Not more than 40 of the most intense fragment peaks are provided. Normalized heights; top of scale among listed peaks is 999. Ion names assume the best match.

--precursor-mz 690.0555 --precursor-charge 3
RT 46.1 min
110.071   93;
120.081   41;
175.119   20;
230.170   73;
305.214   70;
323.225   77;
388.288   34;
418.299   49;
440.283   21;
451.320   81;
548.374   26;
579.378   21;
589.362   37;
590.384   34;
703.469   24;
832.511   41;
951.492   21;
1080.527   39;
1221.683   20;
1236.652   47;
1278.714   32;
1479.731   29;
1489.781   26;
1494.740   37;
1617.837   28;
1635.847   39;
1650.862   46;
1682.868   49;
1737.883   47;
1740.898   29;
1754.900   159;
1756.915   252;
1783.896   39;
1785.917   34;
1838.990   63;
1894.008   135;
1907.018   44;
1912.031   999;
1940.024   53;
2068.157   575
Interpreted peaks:
305.21 → tag ion
418.30 → b1
451.32 → y1
579.38 → y2
590.38 → b3
703.47 → b4
832.51 → b5
1236.65 → y7
1489.78 → b10
1617.84 → b11
1650.86 → y11
2068.16 → precursor
First choice: [+304.2071]-LTALEERENEQK[+304.2071], 90%
Modified residues: a TMTpro tag on the N-terminus and a TMTpro tag on K12 | Share of listed intensity explained: 29% | Bonds covered: 6 of 11 | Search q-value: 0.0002 | From protein: Spectrin beta chain, non-erythrocytic 2 (Sptbn2, Q9QWN8) | Residues: 2075-2086 | Protein's organism: Rattus norvegicus | Observed mass: 2067.145 Da

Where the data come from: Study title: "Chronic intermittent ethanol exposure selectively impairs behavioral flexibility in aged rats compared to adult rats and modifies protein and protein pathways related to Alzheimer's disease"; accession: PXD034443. The analysed material came from Rattus norvegicus. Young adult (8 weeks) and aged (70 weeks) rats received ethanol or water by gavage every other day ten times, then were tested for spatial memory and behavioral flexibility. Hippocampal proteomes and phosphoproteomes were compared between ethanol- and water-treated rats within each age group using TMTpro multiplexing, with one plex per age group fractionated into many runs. Digested with trypsin. The instrument in this experiment was Q Exactive HF.